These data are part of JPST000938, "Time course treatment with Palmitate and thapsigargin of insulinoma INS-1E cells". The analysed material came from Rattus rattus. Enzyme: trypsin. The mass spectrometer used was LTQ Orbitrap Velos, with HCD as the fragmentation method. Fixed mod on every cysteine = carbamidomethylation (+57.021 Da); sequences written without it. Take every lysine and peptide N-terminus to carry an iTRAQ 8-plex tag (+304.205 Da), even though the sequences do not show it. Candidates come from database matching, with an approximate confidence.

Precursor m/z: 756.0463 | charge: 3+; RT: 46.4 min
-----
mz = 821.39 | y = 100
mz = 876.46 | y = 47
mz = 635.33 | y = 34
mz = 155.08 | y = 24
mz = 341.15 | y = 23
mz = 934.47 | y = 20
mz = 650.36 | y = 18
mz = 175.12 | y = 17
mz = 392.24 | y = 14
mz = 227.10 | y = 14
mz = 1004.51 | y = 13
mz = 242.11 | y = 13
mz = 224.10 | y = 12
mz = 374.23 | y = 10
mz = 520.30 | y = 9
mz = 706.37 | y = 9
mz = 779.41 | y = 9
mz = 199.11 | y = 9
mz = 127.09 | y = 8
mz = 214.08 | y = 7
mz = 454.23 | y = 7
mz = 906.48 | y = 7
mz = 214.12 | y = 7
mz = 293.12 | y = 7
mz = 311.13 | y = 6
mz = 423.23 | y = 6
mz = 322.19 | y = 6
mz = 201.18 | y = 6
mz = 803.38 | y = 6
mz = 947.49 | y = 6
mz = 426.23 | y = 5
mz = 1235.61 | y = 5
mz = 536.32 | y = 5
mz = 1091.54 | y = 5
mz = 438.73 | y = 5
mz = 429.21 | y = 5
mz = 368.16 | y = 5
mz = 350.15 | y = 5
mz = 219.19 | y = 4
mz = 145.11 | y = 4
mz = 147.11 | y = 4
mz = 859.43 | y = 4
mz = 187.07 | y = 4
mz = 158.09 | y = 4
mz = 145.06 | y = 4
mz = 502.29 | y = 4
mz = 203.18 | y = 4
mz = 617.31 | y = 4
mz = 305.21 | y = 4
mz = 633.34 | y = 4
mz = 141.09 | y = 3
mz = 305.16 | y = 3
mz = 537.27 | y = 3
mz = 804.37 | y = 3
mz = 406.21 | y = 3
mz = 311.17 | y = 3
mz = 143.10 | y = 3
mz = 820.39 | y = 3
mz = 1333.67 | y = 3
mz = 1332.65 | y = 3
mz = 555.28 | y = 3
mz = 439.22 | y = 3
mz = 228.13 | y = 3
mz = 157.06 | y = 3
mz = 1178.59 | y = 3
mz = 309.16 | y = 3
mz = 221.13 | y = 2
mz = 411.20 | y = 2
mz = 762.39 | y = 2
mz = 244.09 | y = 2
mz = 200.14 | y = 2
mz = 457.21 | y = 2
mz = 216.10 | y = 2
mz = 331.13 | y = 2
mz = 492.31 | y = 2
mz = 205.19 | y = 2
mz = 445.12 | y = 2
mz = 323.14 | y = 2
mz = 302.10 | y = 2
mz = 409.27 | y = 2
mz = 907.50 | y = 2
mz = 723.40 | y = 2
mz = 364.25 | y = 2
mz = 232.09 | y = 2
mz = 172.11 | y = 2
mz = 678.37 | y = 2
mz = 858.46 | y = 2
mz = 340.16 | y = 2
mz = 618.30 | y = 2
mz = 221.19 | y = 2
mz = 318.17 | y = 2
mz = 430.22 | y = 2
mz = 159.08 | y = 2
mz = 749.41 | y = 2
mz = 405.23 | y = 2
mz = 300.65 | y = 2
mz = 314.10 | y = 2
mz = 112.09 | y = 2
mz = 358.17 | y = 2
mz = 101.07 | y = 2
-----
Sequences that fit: {"SQDADLPGSSGAPENLTFR": 0.99}
Elemental formula: C89[13C]7H152N27[15N]O35 | Theoretical neutral mass: 2265.1180 Da | Mass error: -0.4 ppm | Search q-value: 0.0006 | Neutral mass: 2265.117 Da
Fragment matches: 101.07 is Q immonium, 112.09 is R-17 immonium, 127.09 is int(PG-28), 145.06 is int(GS), 155.08 is int(PG), 158.09 is y1-17, 159.08 is int(DA-28), 175.12 is y1, 187.07 is int(DA), 199.11 is int(PE-28), 200.14 is int(NL-28), 214.08 is int(GSS-18), 216.10 is int(SGA), 224.10 is int(PGS-18), 227.10 is int(PE), 228.13 is int(NL), 232.09 is int(GSS), 242.11 is int(PGS), 244.09 is int(QD), 302.10 is int(DAD), 305.16 is y2-17, 305.21 is tag ion, 322.19 is y2, 323.14 is int(PEN-18), 341.15 is int(PEN), 364.25 is a1, 392.24 is b1, 405.23 is y3-18, 406.21 is y3-17, 423.23 is y3, 430.22 is y7-17(2+), 438.73 is y7(2+), 454.23 is int(PENL), 457.21 is int(PGSSGA), 492.31 is a2, 502.29 is b2-18, 520.30 is b2, 536.32 is y4, 537.27 is y10-18(2+), 555.28 is int(PENLT), 617.31 is b3-18, 618.30 is y12(2+), 633.34 is y5-17, 635.33 is b3, 650.36 is y5, 678.37 is a4, 706.37 is b4, 779.41 is y6, 803.38 is b5-18, 804.37 is b5-17, 821.39 is b5, 859.43 is y7-17, 876.46 is y7, 906.48 is a6, 907.50 is a6 13C, 934.47 is b6, 947.49 is y8, 1004.51 is y9, 1091.54 is y10, 1178.59 is y11, 1235.61 is y12, 1332.65 is y13, 1333.67 is y13 13C